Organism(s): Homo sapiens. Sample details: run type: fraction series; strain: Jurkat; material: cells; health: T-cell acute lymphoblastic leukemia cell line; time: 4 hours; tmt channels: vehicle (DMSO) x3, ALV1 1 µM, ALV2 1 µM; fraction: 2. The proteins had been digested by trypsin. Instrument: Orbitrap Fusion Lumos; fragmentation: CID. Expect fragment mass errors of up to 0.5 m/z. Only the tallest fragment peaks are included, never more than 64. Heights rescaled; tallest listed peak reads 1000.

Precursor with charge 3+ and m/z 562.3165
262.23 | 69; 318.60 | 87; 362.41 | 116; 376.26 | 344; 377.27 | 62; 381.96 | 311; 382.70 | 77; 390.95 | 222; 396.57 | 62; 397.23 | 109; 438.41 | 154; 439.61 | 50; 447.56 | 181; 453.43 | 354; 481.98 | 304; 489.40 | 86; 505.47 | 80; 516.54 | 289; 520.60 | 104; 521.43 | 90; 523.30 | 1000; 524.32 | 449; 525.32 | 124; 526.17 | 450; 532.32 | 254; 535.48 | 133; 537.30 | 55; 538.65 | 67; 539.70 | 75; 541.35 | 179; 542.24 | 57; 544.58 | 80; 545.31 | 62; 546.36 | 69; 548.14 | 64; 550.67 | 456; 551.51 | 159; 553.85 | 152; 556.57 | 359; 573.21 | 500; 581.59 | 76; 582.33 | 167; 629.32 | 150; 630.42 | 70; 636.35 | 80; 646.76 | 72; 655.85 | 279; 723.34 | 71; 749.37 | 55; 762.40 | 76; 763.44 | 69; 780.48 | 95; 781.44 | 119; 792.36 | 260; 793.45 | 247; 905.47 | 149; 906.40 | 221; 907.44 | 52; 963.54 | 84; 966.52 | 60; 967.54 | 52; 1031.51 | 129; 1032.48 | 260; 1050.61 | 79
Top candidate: (+229.16)-GDGGIYIGSIM(+15.99)K(+229.16) 0.99
Molecular formula: C69[13C]8H127N15[15N]2O22S | Error: +0.3 ppm | Intensity explained: 43% | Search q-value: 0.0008 | Measured neutral mass: 1683.928 Da | Order not fixed by the main ion series: G1-I5
Fragment annotation:
y1: 376.26
y2: 523.30
y2(2+): 262.23
y3: 636.35
y4: 723.34
y4(2+): 362.41
y5: 780.48
y5(2+): 390.95
y6(2+): 447.56
b5: 629.32
b6: 792.36
b7: 905.47
b7(2+): 453.43
b8(2+): 481.98
y5-H2O: 762.40
y6-H2O(2+): 438.41
b9-H2O: 1031.51
parent-H2O(3+): 556.57
y1 iso1: 377.27
y2 iso1: 524.32
b5 iso1: 630.42